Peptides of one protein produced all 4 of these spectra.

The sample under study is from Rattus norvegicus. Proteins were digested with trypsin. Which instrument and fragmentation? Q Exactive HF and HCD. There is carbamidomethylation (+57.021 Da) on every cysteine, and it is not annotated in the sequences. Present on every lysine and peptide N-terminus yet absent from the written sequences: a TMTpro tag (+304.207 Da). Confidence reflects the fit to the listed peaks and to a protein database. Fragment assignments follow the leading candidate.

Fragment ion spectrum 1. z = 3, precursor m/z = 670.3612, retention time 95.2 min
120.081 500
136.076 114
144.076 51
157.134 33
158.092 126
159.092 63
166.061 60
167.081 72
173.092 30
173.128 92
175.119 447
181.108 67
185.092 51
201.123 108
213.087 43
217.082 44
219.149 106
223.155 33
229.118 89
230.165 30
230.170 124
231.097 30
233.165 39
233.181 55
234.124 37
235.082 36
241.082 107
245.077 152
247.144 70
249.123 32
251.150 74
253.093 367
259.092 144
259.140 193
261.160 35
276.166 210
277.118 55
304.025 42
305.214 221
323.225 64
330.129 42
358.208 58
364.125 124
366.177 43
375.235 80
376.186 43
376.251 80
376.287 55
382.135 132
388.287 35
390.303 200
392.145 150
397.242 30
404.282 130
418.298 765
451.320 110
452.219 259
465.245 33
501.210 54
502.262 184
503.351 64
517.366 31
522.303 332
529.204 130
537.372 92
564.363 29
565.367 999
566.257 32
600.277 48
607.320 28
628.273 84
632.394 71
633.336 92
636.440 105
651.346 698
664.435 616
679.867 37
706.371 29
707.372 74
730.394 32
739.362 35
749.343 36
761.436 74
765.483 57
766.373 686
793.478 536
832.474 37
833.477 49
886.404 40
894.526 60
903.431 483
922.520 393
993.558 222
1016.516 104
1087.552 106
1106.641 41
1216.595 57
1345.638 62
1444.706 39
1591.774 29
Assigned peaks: F immonium at 120.08; y1-NH3 at 158.09; int VT-CO at 173.13; y1 at 175.12; int VT at 201.12; int DE-CO at 217.08; int FV-CO at 219.15; int IH-CO at 223.16; int VE at 229.12; int EE-CO at 231.10; int EE-H2O at 241.08; int DE at 245.08; int FV at 247.14; int EF-CO at 249.12; int IH at 251.15; int HD at 253.09; int EE at 259.09; y2-NH3 at 259.14; y2 at 276.17; int EF at 277.12; whole tag at 305.21; int EEA at 330.13; y3-NH3 at 358.21; int HDE-H2O at 364.13; int IHD at 366.18; y3 at 375.24; int FVE at 376.19; int HDE at 382.14; a1 at 390.30; int DEF at 392.15; b1 at 418.30; y7++ at 452.22; y4 at 522.30; int HDEF at 529.20; a2 at 537.37; b2 at 565.37; y5-H2O at 633.34; a3 at 636.44; y5 at 651.35; b3 at 664.44; b9++ at 679.87; y6-NH3 at 749.34; a4 at 765.48; y6 at 766.37; b4 at 793.48; y7-NH3 at 886.40; a5 at 894.53; y7 at 903.43; b5 at 922.52; b6 at 993.56; y8 at 1016.52; y9 at 1087.55; b7 at 1106.64; y10 at 1216.60; y11 at 1345.64; y12 at 1444.71; y13 at 1591.77
Peptide: LFVEEAIHDEFVTR
How sure: 0.99

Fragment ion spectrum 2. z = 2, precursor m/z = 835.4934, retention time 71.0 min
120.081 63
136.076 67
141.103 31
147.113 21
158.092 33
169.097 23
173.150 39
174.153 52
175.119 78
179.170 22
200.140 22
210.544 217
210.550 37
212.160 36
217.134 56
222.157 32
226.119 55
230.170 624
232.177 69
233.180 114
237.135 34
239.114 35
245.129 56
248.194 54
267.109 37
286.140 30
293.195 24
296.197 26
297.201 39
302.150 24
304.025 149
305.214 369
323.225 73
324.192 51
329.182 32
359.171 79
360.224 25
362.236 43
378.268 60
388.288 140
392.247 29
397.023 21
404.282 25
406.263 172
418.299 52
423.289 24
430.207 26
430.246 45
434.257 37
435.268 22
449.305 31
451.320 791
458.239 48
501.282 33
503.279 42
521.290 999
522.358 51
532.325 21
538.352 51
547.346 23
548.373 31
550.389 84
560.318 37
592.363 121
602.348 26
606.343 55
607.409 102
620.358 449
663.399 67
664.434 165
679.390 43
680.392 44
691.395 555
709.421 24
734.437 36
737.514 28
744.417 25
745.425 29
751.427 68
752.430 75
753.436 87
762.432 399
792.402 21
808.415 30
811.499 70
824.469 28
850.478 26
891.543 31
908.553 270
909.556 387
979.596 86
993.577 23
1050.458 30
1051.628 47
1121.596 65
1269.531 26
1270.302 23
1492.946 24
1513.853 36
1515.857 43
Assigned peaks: F immonium at 120.08; int AP-CO at 141.10; int AP at 169.10; int PF-CO at 217.13; int PF at 245.13; int DVA at 286.14; int PFG at 302.15; whole tag at 305.21; int PFGG at 359.17; a1 at 378.27; b1 at 406.26; y1 at 451.32; int PFGGV at 458.24; b2-H2O at 503.28; b2 at 521.29; y2 at 550.39; a3 at 592.36; b3-H2O at 602.35; y3 at 607.41; b3 at 620.36; a4 at 663.40; y4 at 664.43; b4 at 691.40; a5 at 734.44; b5-H2O at 744.42; b5 at 762.43; y5 at 811.50; y6 at 908.55; y7 at 979.60
Peptide: TDVAAPFGGVK
How sure: 0.99

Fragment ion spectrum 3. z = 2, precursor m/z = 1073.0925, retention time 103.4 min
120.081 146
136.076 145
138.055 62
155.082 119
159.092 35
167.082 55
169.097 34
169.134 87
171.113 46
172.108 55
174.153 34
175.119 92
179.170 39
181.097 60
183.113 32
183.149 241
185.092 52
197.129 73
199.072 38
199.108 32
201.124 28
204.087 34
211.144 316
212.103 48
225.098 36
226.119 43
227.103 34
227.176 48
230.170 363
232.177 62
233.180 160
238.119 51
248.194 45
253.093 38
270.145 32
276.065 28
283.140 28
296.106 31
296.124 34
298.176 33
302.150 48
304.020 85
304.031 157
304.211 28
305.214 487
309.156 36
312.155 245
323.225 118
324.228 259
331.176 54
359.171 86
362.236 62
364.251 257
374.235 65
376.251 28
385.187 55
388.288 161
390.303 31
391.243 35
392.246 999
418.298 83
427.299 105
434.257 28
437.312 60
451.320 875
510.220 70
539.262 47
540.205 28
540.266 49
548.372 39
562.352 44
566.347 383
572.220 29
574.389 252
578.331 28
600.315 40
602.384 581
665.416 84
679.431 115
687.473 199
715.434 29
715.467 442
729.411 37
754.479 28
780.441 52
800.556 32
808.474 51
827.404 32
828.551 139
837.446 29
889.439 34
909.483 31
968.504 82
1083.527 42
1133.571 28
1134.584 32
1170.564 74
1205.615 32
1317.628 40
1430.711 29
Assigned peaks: F immonium at 120.08; int PL-CO at 183.15; int PL at 211.14; int LI at 227.18; int DC at 276.07; whole tag at 305.21; int PLI at 324.23; a1 at 364.25; b1 at 392.25; int PLII at 437.31; y1 at 451.32; y2 at 566.35; a3 at 574.39; b3 at 602.38; y3 at 679.43; a4 at 687.47; b4 at 715.47; a5 at 800.56; y4 at 808.47; b5 at 828.55; y5 at 968.50; y6 at 1083.53; y7 at 1170.56; y8 at 1317.63; y9 at 1430.71
Peptide: SPLIIFSDCELDK
How sure: 0.99

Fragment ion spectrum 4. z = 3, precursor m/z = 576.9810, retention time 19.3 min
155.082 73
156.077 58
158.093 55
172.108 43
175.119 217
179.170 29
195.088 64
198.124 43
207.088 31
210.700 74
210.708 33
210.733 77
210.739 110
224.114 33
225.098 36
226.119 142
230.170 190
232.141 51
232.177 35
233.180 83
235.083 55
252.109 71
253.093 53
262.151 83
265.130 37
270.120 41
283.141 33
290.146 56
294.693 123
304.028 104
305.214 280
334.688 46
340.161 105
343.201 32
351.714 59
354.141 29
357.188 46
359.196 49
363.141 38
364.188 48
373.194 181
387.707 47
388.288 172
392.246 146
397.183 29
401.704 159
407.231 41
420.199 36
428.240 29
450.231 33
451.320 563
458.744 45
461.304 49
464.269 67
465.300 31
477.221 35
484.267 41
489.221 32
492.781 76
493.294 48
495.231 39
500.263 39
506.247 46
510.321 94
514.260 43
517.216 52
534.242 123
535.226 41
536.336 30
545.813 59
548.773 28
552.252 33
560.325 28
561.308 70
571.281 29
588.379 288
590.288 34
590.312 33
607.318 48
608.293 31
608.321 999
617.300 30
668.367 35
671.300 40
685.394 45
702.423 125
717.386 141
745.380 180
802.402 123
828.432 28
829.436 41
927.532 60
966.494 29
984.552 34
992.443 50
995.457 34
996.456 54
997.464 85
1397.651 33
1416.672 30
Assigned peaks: int GP at 155.08; int HG at 195.09; int PQ-CO at 198.12; int NH-CO at 224.11; int DH-CO at 225.10; int PQ at 226.12; int NH at 252.11; int DH at 253.09; int GPQ at 283.14; y2++ at 294.69; whole tag at 305.21; int PQN at 340.16; y3-NH3++ at 343.20; y3++ at 351.71; int TDH at 354.14; b4-H2O++ at 364.19; b4++ at 373.19; b1 at 392.25; int GPQN at 397.18; b5++ at 401.70; y4-NH3++ at 407.23; int HGPQ at 420.20; b6++ at 450.23; y1 at 451.32; y5++ at 464.27; a2 at 465.30; int PQNH at 477.22; y6-NH3++ at 484.27; y6++ at 492.78; b2 at 493.29; b7++ at 514.26; y7++ at 561.31; b8++ at 571.28; y2 at 588.38; b3-H2O at 590.31; b3 at 608.32; y3-NH3 at 685.39; y3 at 702.42; a4 at 717.39; b4 at 745.38; b5 at 802.40; y5 at 927.53; y6 at 984.55
Peptide: STDHGPQNHK
How sure: 0.99

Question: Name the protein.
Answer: 10-formyltetrahydrofolate dehydrogenase (Aldh1l2, A0A8I5ZRH3).

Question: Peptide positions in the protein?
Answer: SPLIIFSDCELDK (699-711), LFVEEAIHDEFVTR (734-747), STDHGPQNHK (764-773), TDVAAPFGGVK (887-897).

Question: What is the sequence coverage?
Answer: 5% (48 of 923 residues).